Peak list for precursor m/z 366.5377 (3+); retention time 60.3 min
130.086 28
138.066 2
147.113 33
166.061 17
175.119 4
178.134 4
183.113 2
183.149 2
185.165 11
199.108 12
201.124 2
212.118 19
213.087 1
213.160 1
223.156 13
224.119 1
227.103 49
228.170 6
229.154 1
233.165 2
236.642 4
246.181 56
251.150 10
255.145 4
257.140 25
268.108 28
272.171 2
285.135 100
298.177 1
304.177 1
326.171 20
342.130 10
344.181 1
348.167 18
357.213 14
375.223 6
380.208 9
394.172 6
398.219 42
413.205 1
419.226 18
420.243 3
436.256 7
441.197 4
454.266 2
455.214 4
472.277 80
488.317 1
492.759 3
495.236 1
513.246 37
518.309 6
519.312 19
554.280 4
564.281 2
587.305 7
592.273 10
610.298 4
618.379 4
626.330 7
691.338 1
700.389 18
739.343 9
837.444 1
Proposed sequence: LFHIDPEVK
How sure: 99%
Competing matches: none close
Error: -0.4 ppm
Peaks accounted for: y1-17 = 130.086, y1 = 147.113, PE-28 internal = 199.108, DP internal = 213.087, HI-28 internal = 223.156, PE internal = 227.103, y2-18 = 228.170, y2-17 = 229.154, a2 = 233.165, y4^2 = 236.642, y2 = 246.181, HI internal = 251.150, FH-28 internal = 257.140, FH internal = 285.135, IDP internal = 326.171, DPE internal = 342.130, y3-18 = 357.213, y3 = 375.223, b3-18 = 380.208, b3 = 398.219, y7^2 = 419.226, DPEV internal = 441.197, y4-18 = 454.266, IDPE internal = 455.214, y4 = 472.277, y8^2 = 492.759, FHID internal = 513.246, y5 = 587.305, b5 = 626.330, y6 = 700.389, y7 = 837.444

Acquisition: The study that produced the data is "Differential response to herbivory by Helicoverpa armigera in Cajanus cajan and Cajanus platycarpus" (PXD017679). Organism(s): Cajanus cajan. Sample details: material: leaf. Proteins were digested with trypsin. MS used: Q Exactive HF.